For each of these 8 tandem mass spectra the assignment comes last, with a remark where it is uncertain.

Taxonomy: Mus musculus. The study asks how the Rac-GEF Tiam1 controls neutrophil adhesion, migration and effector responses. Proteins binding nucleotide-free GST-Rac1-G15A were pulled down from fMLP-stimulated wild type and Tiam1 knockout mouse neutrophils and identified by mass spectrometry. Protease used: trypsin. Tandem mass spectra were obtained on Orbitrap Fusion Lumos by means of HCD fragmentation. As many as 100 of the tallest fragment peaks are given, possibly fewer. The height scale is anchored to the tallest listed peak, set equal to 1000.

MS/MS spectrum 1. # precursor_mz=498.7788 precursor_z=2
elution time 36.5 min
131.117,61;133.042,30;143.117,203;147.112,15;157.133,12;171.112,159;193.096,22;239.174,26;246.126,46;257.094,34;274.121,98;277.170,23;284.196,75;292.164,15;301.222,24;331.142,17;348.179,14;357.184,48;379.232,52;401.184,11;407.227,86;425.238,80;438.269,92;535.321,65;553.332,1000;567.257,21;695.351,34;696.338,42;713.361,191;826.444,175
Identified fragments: 147.112 (y1 +K), 553.332 (y5), 277.170 (y5++), 713.361 (y6 +C[+57.0215]), 357.184 (y6++), 826.444 (y7 +L), 171.112 (b2 +AV), 284.196 (b3 +L), 438.269 (y4-H2O), 696.338 (y6-NH3), 143.117 (a2), 246.126 (int LC[+57.0215]-CO), 274.121 (int LC[+57.0215]), 407.227 (int PP[+15.9949]PV), 133.042 (C(cam) immonium)
Potential peptides: {"AVLC[+57.0215]PP[+15.9949]PVK": "35%", "AVLC[+57.0215]PPP[+15.9949]VK": "35%", "AVLC[+57.0215]P[+15.9949]PPVK": "5%"}
The fragments leave the site open.

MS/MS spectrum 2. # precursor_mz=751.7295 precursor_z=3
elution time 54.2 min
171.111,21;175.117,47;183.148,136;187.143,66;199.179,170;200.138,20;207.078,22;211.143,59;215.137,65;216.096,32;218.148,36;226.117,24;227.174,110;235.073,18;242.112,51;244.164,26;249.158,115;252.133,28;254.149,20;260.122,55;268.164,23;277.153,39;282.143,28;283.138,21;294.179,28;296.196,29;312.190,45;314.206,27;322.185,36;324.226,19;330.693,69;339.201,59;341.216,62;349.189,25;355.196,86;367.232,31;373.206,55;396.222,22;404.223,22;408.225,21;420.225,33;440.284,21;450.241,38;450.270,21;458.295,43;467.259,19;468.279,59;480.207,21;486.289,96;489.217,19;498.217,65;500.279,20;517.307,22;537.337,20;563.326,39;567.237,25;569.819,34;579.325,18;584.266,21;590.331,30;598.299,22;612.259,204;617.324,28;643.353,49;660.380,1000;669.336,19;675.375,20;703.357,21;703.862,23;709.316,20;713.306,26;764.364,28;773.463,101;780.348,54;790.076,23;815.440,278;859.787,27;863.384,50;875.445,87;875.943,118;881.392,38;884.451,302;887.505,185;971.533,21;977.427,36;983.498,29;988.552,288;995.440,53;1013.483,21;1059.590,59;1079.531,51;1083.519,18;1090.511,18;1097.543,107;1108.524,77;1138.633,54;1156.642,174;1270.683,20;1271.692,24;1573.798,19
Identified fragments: 175.117 (y1 +R), 322.185 (y2 +F), 450.241 (y3 +Q), 563.326 (y4 +L), 660.380 (y5 +P), 330.693 (y5++), 773.463 (y6 +I), 887.505 (y7 +N), 988.552 (y8 +T), 1059.590 (y9 +A), 1156.642 (y10 +P), 1270.683 (y11 +N), 1573.798 (y14 +SSQ[+0.9840]), 884.451 (y16++ +PP), 227.174 (b2 +LL), 314.206 (b3 +S), 486.289 (b5 +AT), 983.498 (b10), 1097.543 (b11 +N), 643.353 (y5-NH3), 971.533 (y8-NH3), 1138.633 (y10-H2O), 569.819 (y10-H2O++), 875.445 (y16-H2O++), 875.943 (y16-NH3++), 296.196 (b3-H2O), 367.232 (b4-H2O), 468.279 (b5-H2O), 1079.531 (b11-H2O), 199.179 (a2), 458.295 (a5), 183.148 (int IP-CO), 211.143 (int IP), 216.096 (int TN), 242.112 (int SAT-H2O), 260.122 (int SAT), 282.143 (int PPS), 283.138 (int NPA), 324.226 (int IPL), 339.201 (int PLQ), 373.206 (int LSAT), 498.217 (int PPSSQ[+0.9840]), 612.259 (int PPSSQ[+0.9840]N), 1271.692 (y11 isotope)
Potential peptides: {"LLSATPPSSQ[+0.9840]NPATNIPLQFR": "95%"}
Share of listed intensity explained: 68%

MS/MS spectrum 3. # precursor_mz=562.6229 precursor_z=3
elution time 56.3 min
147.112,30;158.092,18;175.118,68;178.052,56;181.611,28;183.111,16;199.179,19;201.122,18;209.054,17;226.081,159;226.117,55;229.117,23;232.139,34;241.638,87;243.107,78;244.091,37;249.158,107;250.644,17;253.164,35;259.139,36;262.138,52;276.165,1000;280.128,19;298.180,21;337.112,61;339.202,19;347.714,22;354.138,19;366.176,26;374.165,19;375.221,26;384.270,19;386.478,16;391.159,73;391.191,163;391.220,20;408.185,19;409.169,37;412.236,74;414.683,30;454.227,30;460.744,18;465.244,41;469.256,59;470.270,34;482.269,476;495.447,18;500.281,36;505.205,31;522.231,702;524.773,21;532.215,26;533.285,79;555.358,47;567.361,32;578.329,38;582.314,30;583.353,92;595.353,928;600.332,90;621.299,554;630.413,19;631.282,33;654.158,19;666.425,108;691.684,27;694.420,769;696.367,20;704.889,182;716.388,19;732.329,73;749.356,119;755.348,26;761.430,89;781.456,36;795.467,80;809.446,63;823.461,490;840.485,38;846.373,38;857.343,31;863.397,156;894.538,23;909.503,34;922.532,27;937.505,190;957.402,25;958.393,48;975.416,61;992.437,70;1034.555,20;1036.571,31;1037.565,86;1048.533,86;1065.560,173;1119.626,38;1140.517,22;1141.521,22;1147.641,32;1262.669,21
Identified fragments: 175.118 (y1 +R), 276.165 (y2 +T), 391.191 (y3 +D), 522.231 (y4 +M), 621.299 (y5 +V), 749.356 (y6 +Q), 863.397 (y7 +N), 992.437 (y8 +E), 482.269 (b4), 241.638 (b4++), 595.353 (b5 +I), 298.180 (b5++), 694.420 (b6 +V), 347.714 (b6++), 823.461 (b7 +E), 412.236 (b7++), 937.505 (b8 +N), 469.256 (b8++), 1065.560 (b9 +Q), 533.285 (b9++), 158.092 (y1-NH3), 259.139 (y2-NH3), 374.165 (y3-NH3), 505.205 (y4-NH3), 732.329 (y6-NH3), 366.176 (y6-H2O++), 846.373 (y7-NH3), 975.416 (y8-NH3), 465.244 (b4-NH3), 578.329 (b5-NH3), 339.202 (b6-NH3++), 460.744 (b8-NH3++), 1048.533 (b9-NH3), 524.773 (b9-NH3++), 567.361 (a5), 666.425 (a6), 795.467 (a7), 909.503 (a8), 1037.565 (a9), 201.122 (int DI-CO), 226.081 (int EN-H2O), 229.117 (int DI), 243.107 (int NQ), 244.091 (int EN)
Potential peptides: {"[+26.0157]-IRADIVENQVMDTR": "65%"}

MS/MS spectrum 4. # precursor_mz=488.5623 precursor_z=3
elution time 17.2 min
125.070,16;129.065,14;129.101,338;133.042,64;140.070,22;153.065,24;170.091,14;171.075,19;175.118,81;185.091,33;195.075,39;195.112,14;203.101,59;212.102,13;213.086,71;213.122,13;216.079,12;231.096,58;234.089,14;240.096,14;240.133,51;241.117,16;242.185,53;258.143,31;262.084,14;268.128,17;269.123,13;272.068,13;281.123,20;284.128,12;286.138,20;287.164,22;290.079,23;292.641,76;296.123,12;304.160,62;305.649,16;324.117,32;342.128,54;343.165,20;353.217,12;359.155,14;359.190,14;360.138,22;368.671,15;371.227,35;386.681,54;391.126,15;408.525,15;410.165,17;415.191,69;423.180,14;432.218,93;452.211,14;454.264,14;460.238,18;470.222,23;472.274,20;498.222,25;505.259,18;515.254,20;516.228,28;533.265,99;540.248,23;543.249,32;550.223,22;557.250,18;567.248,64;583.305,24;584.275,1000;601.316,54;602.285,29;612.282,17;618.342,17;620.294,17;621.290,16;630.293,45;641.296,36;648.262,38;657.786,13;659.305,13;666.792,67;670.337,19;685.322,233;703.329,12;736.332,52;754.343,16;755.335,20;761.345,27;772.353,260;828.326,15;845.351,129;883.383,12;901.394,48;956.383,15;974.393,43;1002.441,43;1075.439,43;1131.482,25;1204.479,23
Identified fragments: 175.118 (y1 +R), 304.160 (y2 +E), 432.218 (y3 +Q), 533.265 (y4 +T), 620.294 (y5 +S), 703.329 (y6 +T[-18.0106]), 242.185 (b2 +IK), 371.227 (b3 +E), 472.274 (b4 +T), 601.316 (b5 +E), 761.345 (b6 +C[+57.0215]), 415.191 (y3-NH3), 515.254 (y4-H2O), 602.285 (y5-H2O), 685.322 (y6-H2O), 343.165 (y6-H2O++), 845.351 (y7-H2O), 423.180 (y7-H2O++), 974.393 (y8-H2O), 1075.439 (y9-H2O), 1204.479 (y10-H2O), 666.792 (y11-H2O++), 353.217 (b3-H2O), 454.264 (b4-H2O), 583.305 (b5-H2O), 342.128 (int ETE-H2O), 359.155 (int TQE), 359.190 (int KET), 360.138 (int ETE), 391.126 (int TEC[+57.0215]), 133.042 (C(cam) immonium)
Potential peptides: {"IKETEC[+57.0215]T[-18.0106]STQER": "65%", "IKETEC[+57.0215]TS[-18.0106]TQER": "20%", "IKETEC[+57.0215]TST[-18.0106]QER": "5%"}
The fragments leave the site open.

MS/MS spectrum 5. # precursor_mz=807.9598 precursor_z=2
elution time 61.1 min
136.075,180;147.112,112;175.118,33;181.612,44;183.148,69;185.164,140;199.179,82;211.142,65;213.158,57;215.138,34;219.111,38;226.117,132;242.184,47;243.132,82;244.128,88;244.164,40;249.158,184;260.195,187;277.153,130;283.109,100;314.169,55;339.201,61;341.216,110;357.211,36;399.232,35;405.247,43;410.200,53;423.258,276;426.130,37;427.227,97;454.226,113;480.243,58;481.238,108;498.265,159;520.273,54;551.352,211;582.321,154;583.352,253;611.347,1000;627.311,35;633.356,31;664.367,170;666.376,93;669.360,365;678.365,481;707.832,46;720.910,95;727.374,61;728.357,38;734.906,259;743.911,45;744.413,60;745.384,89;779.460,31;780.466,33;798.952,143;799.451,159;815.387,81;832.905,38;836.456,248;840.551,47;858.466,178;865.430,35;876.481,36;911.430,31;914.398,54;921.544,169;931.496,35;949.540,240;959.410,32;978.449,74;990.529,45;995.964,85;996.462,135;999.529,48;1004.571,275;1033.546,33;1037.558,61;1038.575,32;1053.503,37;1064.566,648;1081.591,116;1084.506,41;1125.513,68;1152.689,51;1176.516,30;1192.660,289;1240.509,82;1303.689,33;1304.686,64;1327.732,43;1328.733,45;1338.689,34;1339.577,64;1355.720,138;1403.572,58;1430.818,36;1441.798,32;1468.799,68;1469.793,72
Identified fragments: 147.112 (y1 +K), 260.195 (y2 +L), 423.258 (y3 +Y), 551.352 (y4 +K), 666.376 (y5 +D), 779.460 (y6 +I), 1004.571 (y8 +PQ), 1430.818 (y12), 427.227 (b3 +[+27.9949]-RIE), 498.265 (b4 +A), 611.347 (b5 +I), 836.456 (b7 +PQ), 949.540 (b8 +I), 1064.566 (b9 +D), 1192.660 (b10 +K), 1355.720 (b11 +Y), 678.365 (b11++), 1468.799 (b12 +L), 734.906 (b12++), 242.184 (y2-H2O), 405.247 (y3-H2O), 410.200 (b3-NH3), 481.238 (b4-NH3), 1338.689 (b11-NH3), 669.360 (b11-H2O++), 399.232 (a3), 583.352 (a5), 921.544 (a8), 1327.732 (a11), 798.952 (p-H2O++), 799.451 (p-NH3++), 183.148 (int IP-CO), 211.142 (int IP), 215.138 (int IE-CO), 226.117 (int PQ), 243.132 (int IE), 244.128 (int DK), 249.158 (int YL-CO), 277.153 (int YL), 314.169 (int IEA), 339.201 (int IPQ), 357.211 (int IDK), 454.226 (int PQID), 520.273 (int IDKY), 582.321 (int PQIDK), 745.384 (int PQIDKY), 136.075 (Y immonium), 1328.733 (a11 isotope), 1469.793 (b12 isotope)
Potential peptides: {"[+27.9949]-RIEAIPQIDKYLK": "90%"}
Share of listed intensity explained: 72%

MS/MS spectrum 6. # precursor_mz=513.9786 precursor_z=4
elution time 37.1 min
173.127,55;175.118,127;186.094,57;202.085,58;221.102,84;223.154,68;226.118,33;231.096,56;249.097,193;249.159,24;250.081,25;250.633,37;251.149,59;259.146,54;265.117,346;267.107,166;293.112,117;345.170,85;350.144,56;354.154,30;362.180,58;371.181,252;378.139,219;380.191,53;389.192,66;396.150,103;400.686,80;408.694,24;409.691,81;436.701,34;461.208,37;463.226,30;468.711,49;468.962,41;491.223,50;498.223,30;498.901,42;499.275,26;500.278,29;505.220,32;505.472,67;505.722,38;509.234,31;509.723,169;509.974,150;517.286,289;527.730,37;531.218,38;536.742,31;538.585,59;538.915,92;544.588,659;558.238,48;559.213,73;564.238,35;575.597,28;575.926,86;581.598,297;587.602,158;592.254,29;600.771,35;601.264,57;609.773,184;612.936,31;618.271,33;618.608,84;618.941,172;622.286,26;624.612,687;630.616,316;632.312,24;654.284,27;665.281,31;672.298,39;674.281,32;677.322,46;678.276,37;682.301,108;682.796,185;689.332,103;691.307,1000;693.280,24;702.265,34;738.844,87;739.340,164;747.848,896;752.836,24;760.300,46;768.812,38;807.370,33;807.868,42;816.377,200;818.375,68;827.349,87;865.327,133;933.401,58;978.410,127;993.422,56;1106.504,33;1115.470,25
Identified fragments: none made
Potential peptides: not identified

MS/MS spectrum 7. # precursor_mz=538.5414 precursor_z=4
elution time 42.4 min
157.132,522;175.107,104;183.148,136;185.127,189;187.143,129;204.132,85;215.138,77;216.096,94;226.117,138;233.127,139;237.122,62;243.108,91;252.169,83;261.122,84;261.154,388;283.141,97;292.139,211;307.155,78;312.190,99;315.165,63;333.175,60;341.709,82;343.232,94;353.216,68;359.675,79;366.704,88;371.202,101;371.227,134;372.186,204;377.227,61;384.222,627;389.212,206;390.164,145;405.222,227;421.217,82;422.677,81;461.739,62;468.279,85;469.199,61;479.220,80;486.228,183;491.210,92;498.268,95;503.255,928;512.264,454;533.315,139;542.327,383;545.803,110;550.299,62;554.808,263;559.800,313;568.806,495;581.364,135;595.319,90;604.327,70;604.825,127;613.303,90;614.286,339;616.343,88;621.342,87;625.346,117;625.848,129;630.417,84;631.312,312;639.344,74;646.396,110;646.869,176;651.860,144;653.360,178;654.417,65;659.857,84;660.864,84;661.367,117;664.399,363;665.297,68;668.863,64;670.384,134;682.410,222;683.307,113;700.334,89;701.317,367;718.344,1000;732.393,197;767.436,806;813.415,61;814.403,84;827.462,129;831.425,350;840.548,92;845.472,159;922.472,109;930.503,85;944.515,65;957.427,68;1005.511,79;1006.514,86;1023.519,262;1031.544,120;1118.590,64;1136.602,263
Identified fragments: 204.132 (y2 +GK), 261.154 (y3 +G), 389.212 (y4 +Q), 503.255 (y5 +N), 631.312 (y6 +Q), 718.344 (y7 +S), 359.675 (y7++), 831.425 (y8 +L), 944.515 (y9 +L), 185.127 (b2 +AL), 604.327 (b11++), 660.864 (b12++ +L), 550.299 (b15+++ +LSQ), 371.202 (y4-H2O), 372.186 (y4-NH3), 486.228 (y5-NH3), 614.286 (y6-NH3), 700.334 (y7-H2O), 701.317 (y7-NH3), 813.415 (y8-H2O), 814.403 (y8-NH3), 1031.544 (y19-H2O++), 595.319 (b11-H2O++), 651.860 (b12-H2O++), 157.132 (a2), 243.108 (int QGG), 421.217 (int LP[+15.9949]GH), 661.367 (b12++ isotope)
Potential peptides: {"ALP[+15.9949]GHLKPFETLLSQNQGGK": "35%"}

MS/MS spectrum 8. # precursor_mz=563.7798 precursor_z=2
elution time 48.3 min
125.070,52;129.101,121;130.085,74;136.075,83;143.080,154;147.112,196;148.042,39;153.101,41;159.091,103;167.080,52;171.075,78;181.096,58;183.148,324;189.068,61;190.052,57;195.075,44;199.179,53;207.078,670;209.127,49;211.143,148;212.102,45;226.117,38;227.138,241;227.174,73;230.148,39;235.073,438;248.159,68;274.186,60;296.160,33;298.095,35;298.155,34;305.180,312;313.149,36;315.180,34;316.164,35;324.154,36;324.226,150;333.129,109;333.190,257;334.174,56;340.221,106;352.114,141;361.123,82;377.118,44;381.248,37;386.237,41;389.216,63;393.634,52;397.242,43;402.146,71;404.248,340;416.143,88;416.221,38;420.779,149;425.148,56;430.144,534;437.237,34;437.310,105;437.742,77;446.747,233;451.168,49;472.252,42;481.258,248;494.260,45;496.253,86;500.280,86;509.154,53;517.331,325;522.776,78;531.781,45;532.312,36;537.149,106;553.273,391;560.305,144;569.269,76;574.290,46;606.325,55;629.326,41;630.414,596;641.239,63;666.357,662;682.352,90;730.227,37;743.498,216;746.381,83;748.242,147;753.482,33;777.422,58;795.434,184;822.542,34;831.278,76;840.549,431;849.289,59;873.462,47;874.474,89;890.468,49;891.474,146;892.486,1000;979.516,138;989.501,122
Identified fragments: 147.112 (y1 +K), 333.190 (y2 +W), 496.253 (y3 +Y), 553.273 (y4 +G), 666.357 (y5 +L), 892.486 (y7 +P[+15.9949]I), 446.747 (y7++), 979.516 (y8 +S), 235.073 (b2 +M[+15.9949]S), 574.290 (b5 +P[+15.9949]IL), 129.101 (y1-H2O), 130.085 (y1-NH3), 315.180 (y2-H2O), 316.164 (y2-NH3), 481.258 (y8-H2O++), 171.075 (b2-CH4SO), 207.078 (a2), 531.781 (p-CH4SO++), 334.174 (int LGY), 340.221 (int P[+15.9949]IL), 397.242 (int P[+15.9949]ILG), 560.305 (int P[+15.9949]ILGY), 746.381 (int P[+15.9949]ILGYW), 136.075 (Y immonium), 159.091 (W immonium)
Potential peptides: {"M[+15.9949]SP[+15.9949]ILGYWK": "30%"}